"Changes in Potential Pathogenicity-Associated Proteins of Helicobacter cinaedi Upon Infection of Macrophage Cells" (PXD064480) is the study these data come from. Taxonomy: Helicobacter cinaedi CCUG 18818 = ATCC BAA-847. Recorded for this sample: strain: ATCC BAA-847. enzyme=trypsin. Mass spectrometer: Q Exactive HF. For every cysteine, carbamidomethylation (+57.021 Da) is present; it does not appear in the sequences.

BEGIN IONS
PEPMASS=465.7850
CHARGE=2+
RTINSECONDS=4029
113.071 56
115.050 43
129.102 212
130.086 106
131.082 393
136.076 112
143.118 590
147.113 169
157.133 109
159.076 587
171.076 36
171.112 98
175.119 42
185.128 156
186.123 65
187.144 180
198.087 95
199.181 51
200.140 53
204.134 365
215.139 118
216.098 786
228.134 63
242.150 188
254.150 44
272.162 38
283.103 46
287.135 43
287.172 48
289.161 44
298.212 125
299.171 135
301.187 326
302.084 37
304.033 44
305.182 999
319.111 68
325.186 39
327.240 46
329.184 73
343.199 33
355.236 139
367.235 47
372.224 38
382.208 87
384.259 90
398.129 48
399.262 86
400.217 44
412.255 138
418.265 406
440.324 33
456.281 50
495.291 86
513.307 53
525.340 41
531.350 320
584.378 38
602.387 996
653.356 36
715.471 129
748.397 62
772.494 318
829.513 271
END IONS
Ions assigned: 305.182 y3; 602.387 y6; 216.098 b3; 143.118 int. GI-28; 159.076 b2; 418.265 y4; 131.082 a2; 204.134 y2; 301.187 a4; 531.350 y5; 772.494 y8; 829.513 y9; 129.102 y1-18; 242.150 int. GIA; 187.144 int. IT-28; 147.113 y1; 185.128 int. IA; 355.236 int. GIAL; 299.171 int. GGIA; 715.471 y7; 298.212 int. IAL; 215.139 int. IT; 157.133 int. IA-28; 130.086 y1-17; 171.112 int. GI; 198.087 b3-18; 382.208 b5-18; 495.291 b6-18; 399.262 int. ALIT; 329.184 b4; 186.123 y2-18; 228.134 int. GGI; 513.307 b6; 287.172 y3-18; 400.217 b5; 254.150 int. ITG-18; 115.050 int. GG; 272.162 int. ITG; 372.224 a5; 584.378 y6-18
Candidates:
  TGGIALITGK - 99%
Elemental formula: C41H75N11O13
Calculated mass: 929.5546 Da
Matched intensity: 88%
Protein: Methyltransferase domain protein (HCBAA847_0760, A0AAI8MLX9)
Residues: 148-157
Observed mass: 929.555 Da